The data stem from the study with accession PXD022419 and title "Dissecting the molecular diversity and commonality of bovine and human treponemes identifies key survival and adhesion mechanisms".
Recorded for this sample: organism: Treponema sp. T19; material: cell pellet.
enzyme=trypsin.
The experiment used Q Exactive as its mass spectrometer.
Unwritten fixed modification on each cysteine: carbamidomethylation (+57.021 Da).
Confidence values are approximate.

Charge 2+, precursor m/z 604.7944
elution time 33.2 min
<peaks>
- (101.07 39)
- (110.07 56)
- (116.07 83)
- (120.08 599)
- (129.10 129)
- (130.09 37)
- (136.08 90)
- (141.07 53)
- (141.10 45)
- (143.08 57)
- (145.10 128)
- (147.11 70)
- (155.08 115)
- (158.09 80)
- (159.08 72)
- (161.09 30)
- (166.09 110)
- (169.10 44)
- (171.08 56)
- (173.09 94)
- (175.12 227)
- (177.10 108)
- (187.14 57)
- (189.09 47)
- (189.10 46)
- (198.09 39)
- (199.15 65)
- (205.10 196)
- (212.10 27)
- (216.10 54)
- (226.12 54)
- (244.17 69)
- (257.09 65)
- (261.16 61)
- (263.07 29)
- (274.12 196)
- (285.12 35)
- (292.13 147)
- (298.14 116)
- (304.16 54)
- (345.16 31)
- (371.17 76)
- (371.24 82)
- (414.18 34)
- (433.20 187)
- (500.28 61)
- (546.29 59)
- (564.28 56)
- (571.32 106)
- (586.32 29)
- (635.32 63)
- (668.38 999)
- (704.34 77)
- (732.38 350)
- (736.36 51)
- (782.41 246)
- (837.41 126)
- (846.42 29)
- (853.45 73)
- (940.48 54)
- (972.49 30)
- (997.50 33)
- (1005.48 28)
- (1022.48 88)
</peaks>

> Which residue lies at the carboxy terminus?
R, that is, arginine.

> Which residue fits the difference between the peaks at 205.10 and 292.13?
A difference of 87.03 is observed; it matches serine (S), residue mass 87.03.

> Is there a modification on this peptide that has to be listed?
Yes, report oxidation on M10.

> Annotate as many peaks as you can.
y6-64 at 668.38; imm(F) at 120.08; y6 at 732.38; y7-64 at 782.41; y1 at 175.12; b2 at 205.10; b3-18 at 274.12; b3 at 292.13; int. PAE at 298.14; a2 at 177.10; y5-64 at 571.32; y3-64 at 371.24; y1-17 at 158.09; y8-64 at 853.45; y5 at 635.32; y4-64 at 500.28; y4 at 564.28; y9-64 at 940.48; int. GSA at 216.10; int. GSA-18 at 198.09; b4-18 at 345.16; y7 at 846.42

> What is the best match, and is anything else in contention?
FGSANPAEIM(ox)R
Conf.: 0.99

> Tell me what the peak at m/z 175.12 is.
The annotation at m/z 175.12 is y1, which stands for the last residue (R), charge 1+.

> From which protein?
N-acetylglucosamine-6-phosphate deacetylase (HMPREF9195_01385, A0AA87NU25, Treponema medium), residues 342 to 352.